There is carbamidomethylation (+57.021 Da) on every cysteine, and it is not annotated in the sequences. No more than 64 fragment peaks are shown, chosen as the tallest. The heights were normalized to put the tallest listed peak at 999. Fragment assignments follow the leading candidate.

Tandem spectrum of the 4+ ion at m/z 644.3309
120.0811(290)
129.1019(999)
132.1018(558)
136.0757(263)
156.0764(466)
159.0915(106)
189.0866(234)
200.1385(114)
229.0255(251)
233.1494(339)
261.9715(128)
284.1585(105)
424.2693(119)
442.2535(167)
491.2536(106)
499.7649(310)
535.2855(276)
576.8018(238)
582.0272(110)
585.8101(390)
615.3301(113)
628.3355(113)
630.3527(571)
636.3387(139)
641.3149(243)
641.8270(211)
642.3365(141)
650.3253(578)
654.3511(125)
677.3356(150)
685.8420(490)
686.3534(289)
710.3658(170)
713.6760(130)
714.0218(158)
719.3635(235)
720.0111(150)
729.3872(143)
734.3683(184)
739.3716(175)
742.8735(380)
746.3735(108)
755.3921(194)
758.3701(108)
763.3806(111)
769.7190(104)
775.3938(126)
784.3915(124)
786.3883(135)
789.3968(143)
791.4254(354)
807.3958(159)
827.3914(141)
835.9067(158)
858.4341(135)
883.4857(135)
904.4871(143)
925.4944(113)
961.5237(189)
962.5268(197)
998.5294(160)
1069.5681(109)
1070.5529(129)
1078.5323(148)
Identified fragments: y1 +L (132.1018); y2 +T (233.1494); y7 (791.4254); y9 +GL (961.5237); b7 (883.4857); b7^2 (442.2535); b8 +D (998.5294); b8^2 (499.7649); b9 +A (1069.5681); b9^2 (535.2855); b10^2 +T (585.8101); b11^2 +E (650.3253); b12^2 +A (685.8420); b13^2 +N (742.8735); b14^2 +E (807.3958); b15^2 +G (835.9067); b19^2 (1078.5323); b19^3 (719.3635); b8-17^2 (491.2536); b10-18^2 (576.8018); b11-18^2 (641.3149); b11-17^2 (641.8270); b12-17^2 (677.3356); b13-17^2 (734.3683); b15-17^2 (827.3914); int(ST) (189.0866); y9 M+1 (962.5268)
Peptide: KLQRELDDATEANEGLSREVSTL [0.99]
Mods: none
Calculated mass: 2573.2933 Da
Precursor error: +0.5 ppm
Bond coverage: 13 of 22
Protein match: Myosin-10 (MYH10, P35580)
Residues: 1902-1924
Measured neutral mass: 2573.294 Da

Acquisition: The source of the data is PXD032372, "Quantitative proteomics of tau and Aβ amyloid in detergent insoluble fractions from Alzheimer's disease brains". Origin (species): Homo sapiens. Conditions of this sample: material: frontal cortex; clinical group: Alzheimer's disease. Proteolysis: Lys-N. Precursors were fragmented using HCD; instrument: Orbitrap Eclipse.